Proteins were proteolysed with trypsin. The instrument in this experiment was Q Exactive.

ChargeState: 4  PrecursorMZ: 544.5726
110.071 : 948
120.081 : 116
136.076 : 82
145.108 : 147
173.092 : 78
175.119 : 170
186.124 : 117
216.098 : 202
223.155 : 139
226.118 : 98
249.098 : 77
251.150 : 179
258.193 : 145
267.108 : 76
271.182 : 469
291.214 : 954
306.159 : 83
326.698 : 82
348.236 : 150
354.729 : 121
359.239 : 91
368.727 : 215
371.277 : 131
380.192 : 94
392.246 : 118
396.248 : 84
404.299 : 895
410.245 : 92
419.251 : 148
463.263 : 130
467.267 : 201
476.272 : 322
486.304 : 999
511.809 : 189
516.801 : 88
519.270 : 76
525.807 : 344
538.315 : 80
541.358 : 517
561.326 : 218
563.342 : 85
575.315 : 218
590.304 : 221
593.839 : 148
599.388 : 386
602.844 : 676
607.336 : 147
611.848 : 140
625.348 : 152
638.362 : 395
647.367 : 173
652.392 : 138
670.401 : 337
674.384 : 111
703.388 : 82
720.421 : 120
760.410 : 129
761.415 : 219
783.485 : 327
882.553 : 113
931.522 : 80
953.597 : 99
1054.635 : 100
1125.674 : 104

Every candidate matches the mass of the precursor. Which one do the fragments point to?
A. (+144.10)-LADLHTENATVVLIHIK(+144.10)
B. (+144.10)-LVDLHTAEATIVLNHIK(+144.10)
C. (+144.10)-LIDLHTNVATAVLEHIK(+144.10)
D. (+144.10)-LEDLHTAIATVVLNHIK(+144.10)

Best fit: C

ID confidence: 99%
Labelled peaks:
m/z 110.071: imm(H)
m/z 145.108: whole tag
m/z 173.092: int. AT
m/z 216.098: int. TN
m/z 223.155: int. LH-CO
m/z 249.098: int. EH-H2O
m/z 251.150: int. LH
m/z 258.193: b1
m/z 267.108: int. EH
m/z 271.182: y3 2+
m/z 291.214: y1
m/z 326.698: y4-H2O 2+
m/z 368.727: b5 2+
m/z 371.277: b2
m/z 380.192: int. LEH
m/z 392.246: y5 2+
m/z 404.299: y2
m/z 410.245: b6-H2O 2+
m/z 419.251: b6 2+
m/z 467.267: b7-H2O 2+
m/z 476.272: b7 2+
m/z 486.304: b3
m/z 516.801: b8-H2O 2+
m/z 525.807: b8 2+
m/z 541.358: y3
m/z 561.326: b9 2+
m/z 563.342: y9 2+
m/z 599.388: b4
m/z 602.844: b10-H2O 2+
m/z 611.848: b10 2+
m/z 638.362: b11-H2O 2+
m/z 647.367: b11 2+
m/z 652.392: y4-H2O
m/z 670.401: y4
m/z 720.421: y12 2+
m/z 783.485: y5
m/z 882.553: y6
m/z 953.597: y7
m/z 1054.635: y8
m/z 1125.674: y9